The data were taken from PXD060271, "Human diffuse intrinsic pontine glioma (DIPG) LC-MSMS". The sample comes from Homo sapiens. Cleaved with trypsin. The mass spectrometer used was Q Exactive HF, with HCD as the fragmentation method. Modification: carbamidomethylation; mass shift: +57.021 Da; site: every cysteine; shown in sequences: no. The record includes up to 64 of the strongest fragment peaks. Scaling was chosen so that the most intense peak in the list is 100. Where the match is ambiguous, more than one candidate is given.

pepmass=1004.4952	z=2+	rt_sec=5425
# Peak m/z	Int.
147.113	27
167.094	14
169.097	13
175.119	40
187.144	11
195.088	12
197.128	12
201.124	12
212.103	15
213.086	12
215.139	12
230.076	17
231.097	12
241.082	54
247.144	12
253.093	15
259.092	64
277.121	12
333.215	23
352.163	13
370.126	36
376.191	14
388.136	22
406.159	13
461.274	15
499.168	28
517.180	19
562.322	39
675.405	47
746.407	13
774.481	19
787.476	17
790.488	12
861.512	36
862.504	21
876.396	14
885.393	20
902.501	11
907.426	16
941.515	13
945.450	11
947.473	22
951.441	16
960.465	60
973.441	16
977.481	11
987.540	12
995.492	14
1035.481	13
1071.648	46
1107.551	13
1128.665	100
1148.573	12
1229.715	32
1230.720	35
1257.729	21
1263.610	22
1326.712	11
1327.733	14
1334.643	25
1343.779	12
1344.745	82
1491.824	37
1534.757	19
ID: EEEEFN(+0.98)TGPLSVLTQSVK (98%)
Monoisotopic mass: 2006.9684 Da
Mass error: +3.7 ppm
Bond coverage: 14 of 17
From protein: Small nuclear ribonucleoprotein Sm D2 (SNRPD2, P62316)
Residues: 20-37
Species: Homo sapiens
Order taken from the database: P9-L10, S16-V17
What each peak is: 147.113: y1, 187.144: int. LT-CO, 197.128: int. LT-H2O, 201.124: int. LS, 215.139: int. LT, 231.097: a2, 241.082: b2-H2O, 259.092: b2, 277.121: int. EF, 333.215: y3, 370.126: b3-H2O, 388.136: b3, 461.274: y4, 499.168: b4-H2O, 517.180: b4, 562.322: y5, 675.405: y6, 746.407: y14^2+, 774.481: y7, 861.512: y8, 995.492: precursor-H2O^2+, 1071.648: y10, 1128.665: y11, 1229.715: y12, 1230.720: y12 M+1, 1327.733: y13-NH3, 1344.745: y13, 1491.824: y14